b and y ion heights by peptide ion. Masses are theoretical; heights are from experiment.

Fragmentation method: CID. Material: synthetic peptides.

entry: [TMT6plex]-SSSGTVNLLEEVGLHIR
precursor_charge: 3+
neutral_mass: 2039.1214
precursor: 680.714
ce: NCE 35
ProductMz;intensity;Annotation
288.203;305;y2
298.187;51;y5^2+
317.202;34;b1
347.722;34;y6^2+
404.234;51;b2
412.243;51;y7^2+
425.262;322;y3
476.764;102;y8^2+
491.266;119;b3
533.306;186;y9^2+
538.346;271;y4
548.288;153;b4
589.848;220;y10^2+
595.367;1000;y5
646.870;186;y11^2+
649.335;644;b5
694.436;424;y6
696.404;68;y12^2+
746.928;102;y13^2+
748.404;339;b6
775.438;186;y14^2+
818.954;119;y15^2+
823.478;525;y7
862.447;525;b7
876.970;271;b15^2+
933.512;508;b16^2+
952.521;729;y8
975.531;373;b8
1065.605;220;y9
1088.615;153;b9
1178.689;34;y10
1217.657;51;b10
1292.732;17;y11
1346.700;34;b11

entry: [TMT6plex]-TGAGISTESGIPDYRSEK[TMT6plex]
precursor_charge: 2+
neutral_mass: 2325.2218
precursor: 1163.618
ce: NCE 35
ProductMz;intensity;Annotation
376.276;30;y1
459.276;30;b3
516.298;30;b4
592.350;30;y3
629.382;50;b5
716.414;30;b6
748.451;30;y4
817.462;40;b7
905.973;20;y14^2+
911.515;1000;y5
934.484;30;y15^2+
946.504;130;b8
975.984;80;b17^2+
998.513;40;y17^2+
1026.542;10;y6
1033.536;50;b9
1090.558;90;b10
1123.594;320;y7
1203.642;250;b11
1236.679;10;y8
1293.700;30;y9
1380.732;140;y10
1415.722;670;b13
1509.775;30;y11
1578.785;10;b14
1610.822;30;y12
1697.854;80;y13
1734.886;10;b15
1810.938;10;y14
1867.960;40;y15
1950.961;50;b17
1996.018;30;y17

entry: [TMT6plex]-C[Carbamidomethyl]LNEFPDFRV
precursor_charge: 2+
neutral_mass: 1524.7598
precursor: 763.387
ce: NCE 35
ProductMz;intensity;Annotation
390.201;40;b1
421.256;740;y3
503.285;30;b2
617.328;50;b3
633.336;40;y5
704.848;60;b9^2+
746.370;190;b4
780.404;100;y6
893.439;180;b5
909.446;10;y7
1023.489;30;y8
1105.519;1000;b7
1136.573;30;y9
1252.587;10;b8

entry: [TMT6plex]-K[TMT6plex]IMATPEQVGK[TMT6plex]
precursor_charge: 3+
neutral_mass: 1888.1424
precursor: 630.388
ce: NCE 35
ProductMz;intensity;Annotation
376.276;30;y1
416.280;30;b3^2+
433.297;90;y2
443.763;30;y6^2+
451.799;40;b4^2+
502.322;130;b5^2+
532.366;40;y3
587.428;20;b1
595.326;10;y9^2+
615.370;1000;b7^2+
660.424;30;y4
679.399;110;b8^2+
728.934;70;b9^2+
757.444;20;b10^2+
789.467;20;y5
831.553;20;b3
886.520;70;y6
902.590;10;b4
1003.637;40;b5

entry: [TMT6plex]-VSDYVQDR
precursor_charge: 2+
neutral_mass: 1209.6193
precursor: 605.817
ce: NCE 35
ProductMz;intensity;Annotation
175.119;70;y1
290.146;10;y2
329.239;110;b1
340.672;10;y5^2+
416.271;40;b2
418.204;20;y3
517.273;30;y4
531.298;1000;b3
680.336;970;y5
694.361;190;b4
793.429;230;b5
795.363;40;y6
882.395;230;y7
921.488;110;b6
1036.515;450;b7

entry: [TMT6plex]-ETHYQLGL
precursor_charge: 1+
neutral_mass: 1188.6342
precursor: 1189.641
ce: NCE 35
ProductMz;intensity;Annotation
359.213;20;b1
460.260;70;b2
593.329;10;y5
597.319;280;b3
730.388;70;y6
760.383;460;b4
831.436;130;y7
888.441;950;b5
1001.525;1000;b6
1058.547;400;b7

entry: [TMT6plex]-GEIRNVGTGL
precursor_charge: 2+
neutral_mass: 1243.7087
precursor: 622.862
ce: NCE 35
ProductMz;intensity;Annotation
189.123;40;y2
287.192;120;b1
290.171;50;y3
347.193;30;y4
400.235;320;b5^2+
415.248;60;y8^2+
416.234;900;b2
446.261;20;y5
449.769;140;b6^2+
478.280;160;b7^2+
528.804;270;b8^2+
529.318;380;b3
557.314;340;b9^2+
560.304;50;y6
685.419;150;b4
716.405;190;y7
799.462;40;b5
829.489;1000;y8
898.531;50;b6
955.552;60;b7
958.532;90;y9
1056.600;20;b8
1113.621;20;b9

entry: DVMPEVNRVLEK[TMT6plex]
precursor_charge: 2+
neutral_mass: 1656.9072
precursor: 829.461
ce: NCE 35
ProductMz;intensity;Annotation
346.143;60;b3
376.276;460;y1
443.196;20;b4
471.229;90;b8^2+
494.311;40;y6^2+
505.318;240;y2
520.763;20;b9^2+
543.845;320;y7^2+
572.238;30;b5
577.305;30;b10^2+
608.367;30;y8^2+
618.402;100;y3
641.827;170;b11^2+
656.893;40;y9^2+
671.307;60;b6
717.471;1000;y4
722.413;70;y10^2+
771.947;140;y11^2+
785.350;510;b7
873.572;90;y5
941.451;180;b8
987.615;30;y6
1040.519;50;b9
1086.683;40;y7
1153.603;100;b10
1215.726;10;y8
1282.646;200;b11
1312.779;40;y9

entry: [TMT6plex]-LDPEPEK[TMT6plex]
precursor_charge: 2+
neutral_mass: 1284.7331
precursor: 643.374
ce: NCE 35
ProductMz;intensity;Annotation
343.254;70;b1
376.276;90;y1
458.281;1000;b2
602.371;380;y3
684.377;130;b4
731.414;10;y4
828.466;910;y5
910.472;40;b6
943.493;70;y6

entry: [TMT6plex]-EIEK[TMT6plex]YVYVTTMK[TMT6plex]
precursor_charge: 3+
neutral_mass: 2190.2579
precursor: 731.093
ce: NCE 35
ProductMz;intensity;Annotation
359.213;120;b1
376.276;220;y1
472.297;50;b2
479.802;240;b4^2+
507.316;180;y2
561.334;390;b5^2+
601.339;120;b3
608.364;250;y3
610.868;720;b6^2+
617.341;10;y8^2+
692.400;1000;b7^2+
709.412;860;y4
741.934;400;b8^2+
792.458;270;b9^2+
795.970;160;y9^2+
808.480;300;y5
842.982;90;b10^2+
860.491;80;y10^2+
908.502;50;b11^2+
917.033;180;y11^2+
958.597;20;b4
971.543;400;y6
1070.612;70;y7
1121.661;20;b5
1220.729;30;b6
1233.675;40;y8
1383.792;20;b7
1482.861;20;b8

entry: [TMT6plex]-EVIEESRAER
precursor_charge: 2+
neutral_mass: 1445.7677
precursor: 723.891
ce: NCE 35
ProductMz;intensity;Annotation
304.162;20;y2
309.670;10;y5^2+
359.213;290;b1
374.191;20;y6^2+
375.199;90;y3
458.281;240;b2
495.254;10;y8^2+
531.300;30;y4
536.795;130;b7^2+
544.788;260;y9^2+
571.365;200;b3
572.314;110;b8^2+
618.332;320;y5
636.835;1000;b9^2+
700.408;540;b4
747.374;170;y6
829.450;620;b5
876.417;70;y7
916.482;60;b6
989.501;110;y8
1072.584;110;b7
1088.569;160;y9
1143.621;50;b8
1272.663;730;b9